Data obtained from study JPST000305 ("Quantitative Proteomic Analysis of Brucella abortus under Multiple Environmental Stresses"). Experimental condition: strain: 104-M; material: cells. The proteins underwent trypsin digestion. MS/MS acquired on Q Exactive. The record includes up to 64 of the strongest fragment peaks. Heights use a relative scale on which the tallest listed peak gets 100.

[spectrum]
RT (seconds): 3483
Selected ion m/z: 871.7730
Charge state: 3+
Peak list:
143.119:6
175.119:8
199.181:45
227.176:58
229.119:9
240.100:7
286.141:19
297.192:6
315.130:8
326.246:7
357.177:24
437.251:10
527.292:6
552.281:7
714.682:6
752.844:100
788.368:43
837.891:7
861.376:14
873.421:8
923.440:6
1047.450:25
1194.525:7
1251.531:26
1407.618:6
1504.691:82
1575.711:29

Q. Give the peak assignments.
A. y1 +R 175.119; y3 +YV 437.251; y4 +D 552.281; y7 +HGD 861.376; y9 +GE 1047.450; y10 +F 1194.525; y11 +G 1251.531; y13 +GV 1407.618; y14 +P 1504.691; y14++ 752.844; y15 +A 1575.711; y15++ 788.368; y16++ +V 837.891; y17++ +A 873.421; b2 +LL 227.176; b3 +V 326.246; a2 199.181; int. VE 229.119; int. ADV 286.141; int. QAD 315.130; int. VEQ 357.177

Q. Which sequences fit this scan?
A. LLVEQADVAVAPGVGFGEHGDDYVR
Reliability: firm, 99%

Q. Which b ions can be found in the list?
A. b2 and b3.

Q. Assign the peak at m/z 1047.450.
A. mz=1047.450; ion=y9; description=the last 9 residues (GEHGDDYVR), charge 1+

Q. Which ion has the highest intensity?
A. The signal at m/z 752.844 is annotated y14++: the last 14 residues (PGVGFGEHGDDYVR), charge 2+.

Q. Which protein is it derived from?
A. Aminotransferase (BruAb1_1276, Q57CM1), residues 344 to 368.